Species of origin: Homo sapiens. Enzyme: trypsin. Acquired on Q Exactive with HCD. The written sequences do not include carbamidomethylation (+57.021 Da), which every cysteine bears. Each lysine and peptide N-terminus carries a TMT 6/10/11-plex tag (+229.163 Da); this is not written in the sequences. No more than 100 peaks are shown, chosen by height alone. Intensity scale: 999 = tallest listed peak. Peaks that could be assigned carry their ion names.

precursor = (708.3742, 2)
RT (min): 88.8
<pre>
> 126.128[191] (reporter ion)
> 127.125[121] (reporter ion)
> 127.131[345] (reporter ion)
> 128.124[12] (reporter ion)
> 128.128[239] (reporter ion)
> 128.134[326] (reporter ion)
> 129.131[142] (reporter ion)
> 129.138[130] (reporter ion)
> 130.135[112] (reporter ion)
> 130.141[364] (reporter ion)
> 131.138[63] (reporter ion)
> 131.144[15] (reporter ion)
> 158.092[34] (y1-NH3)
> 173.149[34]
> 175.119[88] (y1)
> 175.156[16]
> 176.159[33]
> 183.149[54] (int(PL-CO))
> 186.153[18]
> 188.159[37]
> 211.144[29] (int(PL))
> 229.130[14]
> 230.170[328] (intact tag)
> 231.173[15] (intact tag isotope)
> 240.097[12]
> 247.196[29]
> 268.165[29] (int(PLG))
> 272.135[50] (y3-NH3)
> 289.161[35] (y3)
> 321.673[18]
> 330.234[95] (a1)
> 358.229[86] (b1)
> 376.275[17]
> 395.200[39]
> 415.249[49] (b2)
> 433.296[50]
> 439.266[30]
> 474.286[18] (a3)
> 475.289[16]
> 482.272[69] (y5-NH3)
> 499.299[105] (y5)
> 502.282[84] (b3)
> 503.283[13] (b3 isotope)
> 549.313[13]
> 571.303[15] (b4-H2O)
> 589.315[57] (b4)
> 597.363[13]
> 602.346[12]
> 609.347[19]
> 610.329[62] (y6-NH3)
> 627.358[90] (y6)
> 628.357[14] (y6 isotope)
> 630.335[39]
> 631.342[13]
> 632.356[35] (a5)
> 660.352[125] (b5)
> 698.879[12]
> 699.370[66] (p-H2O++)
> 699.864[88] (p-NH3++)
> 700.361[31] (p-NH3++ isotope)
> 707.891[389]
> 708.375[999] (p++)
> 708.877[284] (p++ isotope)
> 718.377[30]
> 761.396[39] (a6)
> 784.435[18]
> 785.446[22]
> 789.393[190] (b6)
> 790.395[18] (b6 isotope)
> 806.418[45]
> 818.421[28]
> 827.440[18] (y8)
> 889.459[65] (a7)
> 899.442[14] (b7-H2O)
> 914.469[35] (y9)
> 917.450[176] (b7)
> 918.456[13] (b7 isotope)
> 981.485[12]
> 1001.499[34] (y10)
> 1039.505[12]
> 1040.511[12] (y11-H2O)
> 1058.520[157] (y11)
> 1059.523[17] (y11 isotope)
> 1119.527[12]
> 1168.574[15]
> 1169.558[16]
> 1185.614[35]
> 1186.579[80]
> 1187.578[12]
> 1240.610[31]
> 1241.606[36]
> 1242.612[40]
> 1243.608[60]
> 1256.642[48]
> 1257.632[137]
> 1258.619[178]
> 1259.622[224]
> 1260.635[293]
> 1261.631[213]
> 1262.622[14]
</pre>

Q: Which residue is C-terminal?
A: Arginine, R.

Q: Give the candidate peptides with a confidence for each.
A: QGSSAEQPLGGR
Assignment confidence: almost certain, 99%
Other candidates: none found

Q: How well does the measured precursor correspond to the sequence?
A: m/z calculated: 708.3756. Resulting error: -2.0 ppm.

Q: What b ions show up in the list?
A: b1, b2, b3, b4, b5, b6 and b7.

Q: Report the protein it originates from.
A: Tensin-3 (TNS3, Q68CZ2), residues 760 to 771.

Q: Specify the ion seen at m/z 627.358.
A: m/z 627.358 is labelled y6, which refers to the last 6 residues (QPLGGR), charge 1+.